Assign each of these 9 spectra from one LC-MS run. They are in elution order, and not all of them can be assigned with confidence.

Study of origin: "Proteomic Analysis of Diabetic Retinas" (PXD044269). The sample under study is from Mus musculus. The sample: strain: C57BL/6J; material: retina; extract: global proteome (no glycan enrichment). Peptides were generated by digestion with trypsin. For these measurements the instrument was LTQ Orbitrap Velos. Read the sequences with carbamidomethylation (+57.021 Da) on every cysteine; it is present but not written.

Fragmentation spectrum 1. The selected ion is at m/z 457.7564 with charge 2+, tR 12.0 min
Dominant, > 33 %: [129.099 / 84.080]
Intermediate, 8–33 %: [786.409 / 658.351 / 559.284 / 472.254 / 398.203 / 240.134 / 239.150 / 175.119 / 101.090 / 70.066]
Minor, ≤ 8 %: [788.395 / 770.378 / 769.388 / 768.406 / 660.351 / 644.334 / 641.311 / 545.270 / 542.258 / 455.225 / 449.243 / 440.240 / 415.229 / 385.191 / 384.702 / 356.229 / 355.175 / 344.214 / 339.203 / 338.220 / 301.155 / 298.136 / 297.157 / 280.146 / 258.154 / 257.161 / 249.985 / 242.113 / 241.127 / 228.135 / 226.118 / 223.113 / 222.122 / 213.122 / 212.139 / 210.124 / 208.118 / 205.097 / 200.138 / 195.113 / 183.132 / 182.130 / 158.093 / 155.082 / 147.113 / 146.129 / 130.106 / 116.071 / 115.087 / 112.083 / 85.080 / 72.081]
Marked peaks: 175.119 [y1], 415.229 [y3], 472.254 [y4], 559.284 [y5], 280.146 [y5++], 658.351 [y6], 786.409 [y7], 257.161 [b2], 356.229 [b3], 158.093 [y1-NH3], 398.203 [y3-NH3], 455.225 [y4-NH3], 542.258 [y5-NH3], 768.406 [y7-H2O], 769.388 [y7-NH3], 384.702 [y7-H2O++], 385.191 [y7-NH3++], 239.150 [b2-H2O], 240.134 [b2-NH3], 338.220 [b3-H2O], 339.203 [b3-NH3], 449.243 [precursor-NH3++], 242.113 [internal SGP], 70.066 [P immonium], 72.081 [V immonium], 84.080 [K-NH3 immonium]
Ranking:
  KQVSGPE(me)R: 90%
Calculated mass: 913.4981 Da; Share of listed intensity explained: 62%

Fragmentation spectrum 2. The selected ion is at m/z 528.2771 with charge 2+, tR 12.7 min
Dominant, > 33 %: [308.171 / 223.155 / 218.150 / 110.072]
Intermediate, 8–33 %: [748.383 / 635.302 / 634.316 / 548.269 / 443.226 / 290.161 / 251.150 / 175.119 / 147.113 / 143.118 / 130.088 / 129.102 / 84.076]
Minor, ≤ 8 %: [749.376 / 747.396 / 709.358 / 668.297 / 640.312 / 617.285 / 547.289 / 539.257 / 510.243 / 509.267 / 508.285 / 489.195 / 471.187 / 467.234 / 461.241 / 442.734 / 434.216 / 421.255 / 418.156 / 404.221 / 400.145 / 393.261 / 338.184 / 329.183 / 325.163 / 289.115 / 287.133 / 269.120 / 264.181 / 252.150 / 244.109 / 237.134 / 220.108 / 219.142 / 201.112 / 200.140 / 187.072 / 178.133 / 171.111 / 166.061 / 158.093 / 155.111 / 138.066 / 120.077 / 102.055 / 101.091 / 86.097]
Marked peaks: 147.113 [y1], 218.150 [y2], 404.221 [y4], 461.241 [y5], 548.269 [y6], 635.302 [y7], 748.383 [y8], 443.226 [y9++], 171.111 [b2], 308.171 [b3], 421.255 [b4], 508.285 [b5], 709.358 [b8], 129.102 [y1-H2O], 130.088 [y1-NH3], 200.140 [y2-H2O], 329.183 [y3-H2O], 617.285 [y7-H2O], 434.216 [y9-H2O++], 290.161 [b3-H2O], 143.118 [a2], 393.261 [a4], 187.072 [internal GQ(deam)], 223.155 [internal HL-CO], 237.134 [internal VH], 251.150 [internal HL], 289.115 [internal SSGG], 338.184 [internal HLS], 86.097 [L/I immonium], 110.072 [H immonium]
Ranking:
  AVHLSSGGQ(deam)AK: 98%
Calculated mass: 1054.5407 Da; Share of listed intensity explained: 74%

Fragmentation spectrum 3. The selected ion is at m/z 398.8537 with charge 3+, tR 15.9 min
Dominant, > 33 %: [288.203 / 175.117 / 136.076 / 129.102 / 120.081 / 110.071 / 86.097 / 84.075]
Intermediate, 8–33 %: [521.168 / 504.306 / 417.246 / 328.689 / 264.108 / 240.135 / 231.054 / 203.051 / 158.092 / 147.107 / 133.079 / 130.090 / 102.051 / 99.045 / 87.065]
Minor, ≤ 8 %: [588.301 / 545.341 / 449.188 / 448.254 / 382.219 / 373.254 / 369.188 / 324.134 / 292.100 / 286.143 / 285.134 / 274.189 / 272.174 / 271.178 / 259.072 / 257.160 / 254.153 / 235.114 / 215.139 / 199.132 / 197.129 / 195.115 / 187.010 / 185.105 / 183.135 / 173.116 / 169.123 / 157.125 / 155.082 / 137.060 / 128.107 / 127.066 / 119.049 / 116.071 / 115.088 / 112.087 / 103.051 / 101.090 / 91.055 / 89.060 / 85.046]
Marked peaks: 175.117 [y1], 288.203 [y2], 417.246 [y3], 545.341 [y4], 259.072 [b2], 521.168 [b4], 158.092 [y1-NH3], 271.178 [y2-NH3], 328.689 [y5-H2O++], 86.097 [L/I immonium], 112.087 [R-NH3 immonium], 120.081 [F immonium]
Ranking:
  M(ox)E(-h2o)FDEKELR: 50%
  M(ox)EFDE(-h2o)KELR: 25%
  M(ox)EFD(-h2o)EKELR: 15%
Too few site-determining ions to place the modification firmly.

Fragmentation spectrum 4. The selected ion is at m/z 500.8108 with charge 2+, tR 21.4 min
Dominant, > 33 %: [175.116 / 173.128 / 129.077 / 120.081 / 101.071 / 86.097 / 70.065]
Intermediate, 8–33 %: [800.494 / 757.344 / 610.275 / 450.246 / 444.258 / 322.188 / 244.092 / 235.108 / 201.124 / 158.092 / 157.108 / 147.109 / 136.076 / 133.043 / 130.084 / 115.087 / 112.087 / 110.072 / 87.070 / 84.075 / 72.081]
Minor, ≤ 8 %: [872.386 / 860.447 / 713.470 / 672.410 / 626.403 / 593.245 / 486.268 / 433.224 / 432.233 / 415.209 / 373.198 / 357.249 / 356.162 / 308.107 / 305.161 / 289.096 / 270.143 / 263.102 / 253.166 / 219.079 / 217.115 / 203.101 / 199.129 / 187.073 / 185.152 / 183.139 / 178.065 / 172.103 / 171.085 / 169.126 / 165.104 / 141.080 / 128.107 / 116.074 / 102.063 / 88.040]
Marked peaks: -
Ranking: no peptide assigned

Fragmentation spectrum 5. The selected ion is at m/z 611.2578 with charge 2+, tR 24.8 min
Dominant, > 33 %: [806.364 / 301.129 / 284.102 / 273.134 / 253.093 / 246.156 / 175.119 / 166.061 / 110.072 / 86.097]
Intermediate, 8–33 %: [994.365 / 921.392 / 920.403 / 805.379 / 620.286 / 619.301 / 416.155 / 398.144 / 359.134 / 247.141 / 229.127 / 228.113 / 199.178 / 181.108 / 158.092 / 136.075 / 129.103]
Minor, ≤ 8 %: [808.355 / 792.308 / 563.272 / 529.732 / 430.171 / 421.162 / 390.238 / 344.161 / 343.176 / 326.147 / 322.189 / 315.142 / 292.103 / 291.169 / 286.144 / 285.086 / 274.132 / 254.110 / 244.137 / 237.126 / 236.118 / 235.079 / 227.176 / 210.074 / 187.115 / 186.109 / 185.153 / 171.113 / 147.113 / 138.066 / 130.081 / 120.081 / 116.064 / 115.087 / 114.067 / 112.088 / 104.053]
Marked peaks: 175.119 [y1], 246.156 [y2], 620.286 [y6], 806.364 [y7], 921.392 [y8], 529.732 [y9++], 301.129 [b2], 416.155 [b3], 158.092 [y1-NH3], 229.127 [y2-NH3], 343.176 [y3-H2O], 344.161 [y3-NH3], 398.144 [b3-H2O], 273.134 [a2], 253.093 [internal HD], 359.134 [internal DWG], 430.171 [internal DWGA], 104.053 [M immonium], 110.072 [H immonium], 112.088 [R-NH3 immonium], 136.075 [Y immonium]
Ranking:
  YHDWGAMN(deam)AR: 98%
Calculated mass: 1220.5033 Da; Share of listed intensity explained: 58%

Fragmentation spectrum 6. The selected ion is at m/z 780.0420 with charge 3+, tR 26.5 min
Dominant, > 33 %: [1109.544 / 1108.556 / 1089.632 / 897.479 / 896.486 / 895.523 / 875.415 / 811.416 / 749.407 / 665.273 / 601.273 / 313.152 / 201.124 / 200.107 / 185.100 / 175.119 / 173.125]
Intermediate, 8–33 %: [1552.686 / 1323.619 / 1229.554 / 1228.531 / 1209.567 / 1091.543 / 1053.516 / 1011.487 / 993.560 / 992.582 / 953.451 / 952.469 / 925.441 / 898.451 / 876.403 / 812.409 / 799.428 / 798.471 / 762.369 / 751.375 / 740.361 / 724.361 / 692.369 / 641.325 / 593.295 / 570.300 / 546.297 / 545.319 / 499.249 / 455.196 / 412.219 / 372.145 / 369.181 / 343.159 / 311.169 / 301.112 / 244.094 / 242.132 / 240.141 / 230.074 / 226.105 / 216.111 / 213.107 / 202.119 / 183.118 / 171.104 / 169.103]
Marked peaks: 175.119 [y1], 545.319 [y5], 749.407 [y7], 896.486 [y8], 1011.487 [y9], 1108.556 [y10], 1323.619 [y12], 1552.686 [y14], 343.159 [b4], 1091.543 [y10-NH3], 244.094 [internal GDA], 301.112 [internal GGDA], 313.152 [internal NTP]
Ranking:
  IGGDAATTVNN(deam)NTPDFGFGGQKR: 30%
  IGGDAATTVN(deam)NNTPDFGFGGQKR: 30%
  IGGDAATTVNNN(deam)TPDFGFGGQKR: 20%
  IGGDAATTVNNNTPDFGFGGQKR isolated at M+1: 5%

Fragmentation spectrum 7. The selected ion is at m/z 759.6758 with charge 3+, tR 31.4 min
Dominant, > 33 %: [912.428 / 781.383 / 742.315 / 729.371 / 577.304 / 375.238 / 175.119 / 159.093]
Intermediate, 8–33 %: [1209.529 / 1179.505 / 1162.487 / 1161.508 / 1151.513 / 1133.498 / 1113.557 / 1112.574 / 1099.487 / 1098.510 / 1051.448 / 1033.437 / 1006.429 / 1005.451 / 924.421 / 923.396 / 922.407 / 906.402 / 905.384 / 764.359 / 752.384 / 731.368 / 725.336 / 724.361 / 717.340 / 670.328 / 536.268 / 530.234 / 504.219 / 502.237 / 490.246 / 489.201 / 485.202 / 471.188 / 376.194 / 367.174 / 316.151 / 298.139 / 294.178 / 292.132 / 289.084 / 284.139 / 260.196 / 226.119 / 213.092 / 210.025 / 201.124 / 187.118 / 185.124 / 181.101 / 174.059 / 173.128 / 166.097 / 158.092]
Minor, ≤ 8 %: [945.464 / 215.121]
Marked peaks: 175.119 [y1], 375.238 [y3], 577.304 [y5], 724.361 [y6], 781.383 [y7], 912.428 [y8], 1098.510 [y9], 923.396 [b7], 1051.448 [b8], 1179.505 [b9], 158.092 [y1-NH3], 764.359 [y7-NH3], 1209.529 [y10-NH3], 367.174 [b3-H2O], 530.234 [b4-H2O], 742.315 [b6-H2O], 905.384 [b7-H2O], 1033.437 [b8-H2O], 1161.508 [b9-H2O], 1162.487 [b9-NH3], 1151.513 [a9], 173.128 [internal SI-CO], 201.124 [internal SI], 292.132 [internal YQ], 298.139 [internal DSI-H2O], 316.151 [internal DSI], 159.093 [W immonium]
Ranking:
  (ac)-RGEYPDYQQWMGFSDSIR: 85%
Calculated mass: 2275.9957 Da; Share of listed intensity explained: 62%

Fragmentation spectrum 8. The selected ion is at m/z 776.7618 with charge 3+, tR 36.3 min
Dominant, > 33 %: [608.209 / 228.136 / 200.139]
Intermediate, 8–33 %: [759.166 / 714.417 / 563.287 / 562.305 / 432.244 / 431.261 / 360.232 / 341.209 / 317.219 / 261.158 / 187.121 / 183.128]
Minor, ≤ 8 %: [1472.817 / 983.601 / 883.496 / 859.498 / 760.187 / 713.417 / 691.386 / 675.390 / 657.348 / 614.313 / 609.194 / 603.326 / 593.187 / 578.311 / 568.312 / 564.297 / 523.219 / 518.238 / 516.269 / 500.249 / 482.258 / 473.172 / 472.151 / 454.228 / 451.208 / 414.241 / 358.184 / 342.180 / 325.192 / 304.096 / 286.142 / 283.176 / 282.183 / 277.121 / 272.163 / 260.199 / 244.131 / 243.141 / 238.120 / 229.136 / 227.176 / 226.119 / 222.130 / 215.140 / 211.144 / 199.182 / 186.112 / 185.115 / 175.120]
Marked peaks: 261.158 [y2], 360.232 [y3], 431.261 [y4], 562.305 [y5], 675.390 [y6], 859.498 [y8], 1472.817 [y14], 228.136 [b2], 244.131 [y2-NH3], 414.241 [y4-NH3], 482.258 [b5-NH3], 200.139 [a2], 272.163 [internal LAS], 358.184 [internal PIM(ox)]
Ranking:
  NILASPIM(ox)N(deam)GKDVVAIIMAVNK: 35%

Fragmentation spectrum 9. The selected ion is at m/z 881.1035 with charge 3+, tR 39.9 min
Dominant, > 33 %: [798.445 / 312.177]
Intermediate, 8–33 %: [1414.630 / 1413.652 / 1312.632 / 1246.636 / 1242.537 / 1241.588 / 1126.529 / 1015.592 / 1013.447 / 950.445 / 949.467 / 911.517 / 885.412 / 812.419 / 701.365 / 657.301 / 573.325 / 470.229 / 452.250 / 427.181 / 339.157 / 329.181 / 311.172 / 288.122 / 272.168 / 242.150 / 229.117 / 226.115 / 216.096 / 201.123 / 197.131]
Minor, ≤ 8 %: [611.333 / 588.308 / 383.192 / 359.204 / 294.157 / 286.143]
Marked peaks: 312.177 [y2], 657.301 [y5], 885.412 [y7], 1013.447 [y8], 1126.529 [y9], 1241.588 [y10], 1312.632 [y11], 1413.652 [y12], 286.143 [internal AVD], 288.122 [internal TAD], 311.172 [internal SQL-H2O], 329.181 [internal SQL]
Ranking:
  TAVDLESLASQLTADLQEVSE(me)DHR: 35%